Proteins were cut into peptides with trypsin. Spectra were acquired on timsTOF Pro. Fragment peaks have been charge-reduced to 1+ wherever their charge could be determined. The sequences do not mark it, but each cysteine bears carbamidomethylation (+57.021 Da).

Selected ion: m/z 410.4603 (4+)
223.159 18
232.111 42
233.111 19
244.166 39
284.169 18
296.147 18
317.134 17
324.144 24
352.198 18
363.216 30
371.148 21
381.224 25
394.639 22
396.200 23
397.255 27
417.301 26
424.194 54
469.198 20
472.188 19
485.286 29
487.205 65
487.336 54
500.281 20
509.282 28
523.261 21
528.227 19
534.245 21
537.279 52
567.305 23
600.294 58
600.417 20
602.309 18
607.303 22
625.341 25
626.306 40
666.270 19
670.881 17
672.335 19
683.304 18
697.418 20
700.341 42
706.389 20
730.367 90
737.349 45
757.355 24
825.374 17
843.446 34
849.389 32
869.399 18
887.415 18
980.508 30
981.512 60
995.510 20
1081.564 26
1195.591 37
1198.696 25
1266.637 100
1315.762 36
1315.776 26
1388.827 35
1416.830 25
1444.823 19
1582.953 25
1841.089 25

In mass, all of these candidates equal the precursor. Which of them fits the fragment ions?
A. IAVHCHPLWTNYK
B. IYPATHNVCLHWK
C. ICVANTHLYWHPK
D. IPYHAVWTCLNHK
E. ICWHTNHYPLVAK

Answer: C, ICVANTHLYWHPK. Count the b and y ions that match: 0 for A, 0 for B, 9 for C, 1 for D and 0 for E.

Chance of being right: 99%
Matched peaks: 244.166 y2, 381.224 y3, 567.305 y4, 730.367 y5, 843.446 y6, 980.508 y7, 1081.564 y8, 1195.591 y9, 1266.637 y10, 363.216 y3-H2O, 352.198 internal THL, 424.194 internal ANTH, 487.205 internal YWH, 600.294 internal HLYW